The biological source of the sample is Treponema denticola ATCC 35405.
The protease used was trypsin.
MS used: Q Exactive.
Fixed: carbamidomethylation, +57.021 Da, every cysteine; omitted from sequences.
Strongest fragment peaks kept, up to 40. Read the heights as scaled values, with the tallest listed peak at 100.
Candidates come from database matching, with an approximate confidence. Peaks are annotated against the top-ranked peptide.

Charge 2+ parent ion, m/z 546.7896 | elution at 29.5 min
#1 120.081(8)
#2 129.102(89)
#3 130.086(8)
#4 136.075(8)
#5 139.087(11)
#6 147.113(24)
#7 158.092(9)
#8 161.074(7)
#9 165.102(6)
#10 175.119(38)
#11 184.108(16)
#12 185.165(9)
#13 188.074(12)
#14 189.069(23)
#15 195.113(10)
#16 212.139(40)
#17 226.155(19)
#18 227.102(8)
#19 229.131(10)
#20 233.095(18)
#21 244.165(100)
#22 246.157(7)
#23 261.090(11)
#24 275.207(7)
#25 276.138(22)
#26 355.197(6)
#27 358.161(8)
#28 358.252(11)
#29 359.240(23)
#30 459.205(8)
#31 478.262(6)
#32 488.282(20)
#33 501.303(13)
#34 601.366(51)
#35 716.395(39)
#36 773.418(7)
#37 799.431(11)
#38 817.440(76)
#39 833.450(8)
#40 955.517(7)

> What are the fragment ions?
mz,ion
175.119,y1
246.157,y2
359.240,y3
488.282,y4
601.366,y5
716.395,y6
817.440,y7
276.138,b2
158.092,y1-NH3
229.131,y2-NH3
799.431,y7-H2O
212.139,b2-CH4SO
358.161,DIE internal
459.205,TDIE internal

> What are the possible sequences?
M[Oxidation]KTDIEIAR (99%)

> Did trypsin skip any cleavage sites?
Cleavage was missed after K2, for a total of 1.